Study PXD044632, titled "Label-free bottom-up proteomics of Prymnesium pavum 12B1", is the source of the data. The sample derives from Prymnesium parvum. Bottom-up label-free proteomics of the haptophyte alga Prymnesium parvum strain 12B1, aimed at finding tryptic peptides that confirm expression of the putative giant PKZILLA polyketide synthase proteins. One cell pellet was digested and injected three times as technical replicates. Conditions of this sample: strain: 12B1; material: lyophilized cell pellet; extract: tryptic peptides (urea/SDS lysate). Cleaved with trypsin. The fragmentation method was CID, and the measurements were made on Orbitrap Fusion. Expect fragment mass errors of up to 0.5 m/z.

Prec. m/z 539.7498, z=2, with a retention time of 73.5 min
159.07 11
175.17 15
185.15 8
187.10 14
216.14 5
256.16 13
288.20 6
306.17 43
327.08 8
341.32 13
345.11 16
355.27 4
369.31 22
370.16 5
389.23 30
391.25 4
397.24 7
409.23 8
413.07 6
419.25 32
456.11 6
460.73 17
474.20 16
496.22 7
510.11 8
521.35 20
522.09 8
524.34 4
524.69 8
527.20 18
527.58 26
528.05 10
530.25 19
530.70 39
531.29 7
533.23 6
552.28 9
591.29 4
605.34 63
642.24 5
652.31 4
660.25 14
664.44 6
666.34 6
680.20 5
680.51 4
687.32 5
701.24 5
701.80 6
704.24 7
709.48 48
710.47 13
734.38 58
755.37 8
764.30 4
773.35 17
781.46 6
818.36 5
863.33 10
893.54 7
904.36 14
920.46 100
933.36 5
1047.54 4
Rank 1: SAGEEWLMR
Reliability: 99%
PTMs: none; Chemical formula: C46H71N13O15S; Explained intensity: 54%; Cleavages seen: 8 of 8; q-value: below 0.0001; Source protein: Major vault protein (AB1Y20_020887, A0AB34JZD3); Location: 221-229
Assigned peaks: 175.17 y1, 306.17 y2, 419.25 y3, 605.34 y4, 734.38 y5, 863.33 y6, 920.46 y7, 460.73 y7++, 496.22 y8++, 216.14 b3, 345.11 b4, 474.20 b5, 660.25 b6, 773.35 b7, 904.36 b8, 288.20 y2-H2O, 327.08 b4-H2O, 456.11 b5-H2O, 642.24 b6-H2O, 755.37 b7-H2O, 530.70 prec-H2O++